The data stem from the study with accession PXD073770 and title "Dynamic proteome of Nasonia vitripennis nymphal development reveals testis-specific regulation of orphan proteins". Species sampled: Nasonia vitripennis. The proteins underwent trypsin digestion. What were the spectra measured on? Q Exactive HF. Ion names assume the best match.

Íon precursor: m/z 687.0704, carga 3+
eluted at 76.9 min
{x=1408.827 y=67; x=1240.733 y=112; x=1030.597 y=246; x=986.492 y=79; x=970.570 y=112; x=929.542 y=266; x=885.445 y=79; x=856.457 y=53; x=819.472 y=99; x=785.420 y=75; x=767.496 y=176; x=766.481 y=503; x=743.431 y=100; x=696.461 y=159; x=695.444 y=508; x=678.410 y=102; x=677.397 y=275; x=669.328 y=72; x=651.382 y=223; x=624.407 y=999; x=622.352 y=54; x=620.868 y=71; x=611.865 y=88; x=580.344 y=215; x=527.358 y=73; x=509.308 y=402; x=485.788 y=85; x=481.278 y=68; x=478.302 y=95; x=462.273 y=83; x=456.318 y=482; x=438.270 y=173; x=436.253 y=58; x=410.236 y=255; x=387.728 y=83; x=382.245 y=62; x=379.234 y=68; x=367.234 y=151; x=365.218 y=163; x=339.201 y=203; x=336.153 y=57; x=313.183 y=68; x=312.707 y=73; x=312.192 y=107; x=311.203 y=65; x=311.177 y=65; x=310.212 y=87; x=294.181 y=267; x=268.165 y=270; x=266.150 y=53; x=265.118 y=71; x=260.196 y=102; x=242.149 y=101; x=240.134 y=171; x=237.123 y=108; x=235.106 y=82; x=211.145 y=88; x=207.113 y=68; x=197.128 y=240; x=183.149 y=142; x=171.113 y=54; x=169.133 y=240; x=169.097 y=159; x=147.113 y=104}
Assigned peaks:
147.113: y1 +K
260.196: y2 +I
456.318: y4 +PV
527.358: y5 +A
624.407: y6 +P
312.707: y6^2
695.444: y7 +A
766.481: y8 +A
929.542: y9 +Y
1030.597: y10 +T
1240.733: y12 +PL
620.868: y12^2
1408.827: y14 +PA
240.134: b3 +AAP
339.201: b4 +V
410.236: b5 +A
509.308: b6 +V
580.344: b7 +A
651.382: b8 +A
819.472: b10 +PA
611.865: y12-H2O^2
382.245: a5
169.097: int AP
169.133: int PV-CO
171.113: int VA
183.149: int PL-CO
197.128: int PV
207.113: int YA-CO
211.145: int PL
235.106: int YA
237.123: int TY-CO
242.149: int AVA
265.118: int TY
266.150: int PAP
268.165: int APV
294.181: int PLT-H2O
310.212: int PVI
312.192: int PLT
336.153: int TYA
365.218: int PAPV
367.234: int PVAV
379.234: int PAPL
438.270: int PVAVA
478.302: int PAPVI
Peptide matches:
1. AAPVAVAAPAPLTYAAPAPVIK: very strong
Mods: none; Elemental formula: C98H159N23O25; Monoisotopic mass: 2058.1877 Da; Precursor error: +0.8 ppm; Explained intensity: 81%; Backbone bonds with an ion: 16 of 21; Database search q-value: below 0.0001; Measured neutral mass: 2058.189 Da; Residues whose order the peaks leave open: A1-P3, P9-A10, P11-L12, P19-V20